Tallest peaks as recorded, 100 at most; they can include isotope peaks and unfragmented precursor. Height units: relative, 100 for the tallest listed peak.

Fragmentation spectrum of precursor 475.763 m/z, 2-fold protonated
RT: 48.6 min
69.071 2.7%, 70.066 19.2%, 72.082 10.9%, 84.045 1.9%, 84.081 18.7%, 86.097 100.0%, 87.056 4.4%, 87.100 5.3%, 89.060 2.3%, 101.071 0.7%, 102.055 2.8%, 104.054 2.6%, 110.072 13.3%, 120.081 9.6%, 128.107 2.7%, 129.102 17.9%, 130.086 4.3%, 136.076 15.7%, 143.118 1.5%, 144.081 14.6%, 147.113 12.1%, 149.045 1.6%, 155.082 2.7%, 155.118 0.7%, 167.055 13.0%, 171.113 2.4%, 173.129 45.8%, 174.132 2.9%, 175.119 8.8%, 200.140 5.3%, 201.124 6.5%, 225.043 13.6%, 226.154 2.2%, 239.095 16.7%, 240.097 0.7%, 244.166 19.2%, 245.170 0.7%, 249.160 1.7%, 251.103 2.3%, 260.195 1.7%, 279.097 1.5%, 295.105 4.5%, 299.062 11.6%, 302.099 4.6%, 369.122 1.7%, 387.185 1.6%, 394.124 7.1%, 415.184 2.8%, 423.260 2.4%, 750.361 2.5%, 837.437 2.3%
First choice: IGEDIYIK
Confidence: 98%
Alternative assignments: nothing close
Elemental formula: C44H71N9O14
Theoretical neutral mass: 949.5120 Da
Explained intensity: 44%
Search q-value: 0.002
Neutral mass: 949.511 Da
Stretches of unproven order: E3-D4
Peak assignments:
imm L/I 86.097
imm K-NH3 84.081
y1-H2O+ 129.102
imm Y 136.076
y1+ 147.113
imm L/I iso1 87.100
internal GED 302.099
y1-NH3+ 130.086
b4+ 415.184
imm E 102.055
y3+ 423.260
b2+ 171.113
y7+ 837.437
imm E-H2O 84.045
y2+ 260.195
a4+ 387.185
a2+ 143.118

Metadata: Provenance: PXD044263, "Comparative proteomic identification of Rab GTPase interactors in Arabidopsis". Sample organism: Arabidopsis thaliana. Conditions of this sample: strain: Col-0; material: roots; treatment: naphthyl acetic acid; dose: 5 µM; time: 3 days after treatment (17 days growth); medium: 0.3x Murashige and Skoog, 1% sucrose, liquid; extract: anti-GFP co-immunoprecipitation of crosslinked microsomes. The proteins underwent trypsin digestion. The measurements were made on Q Exactive.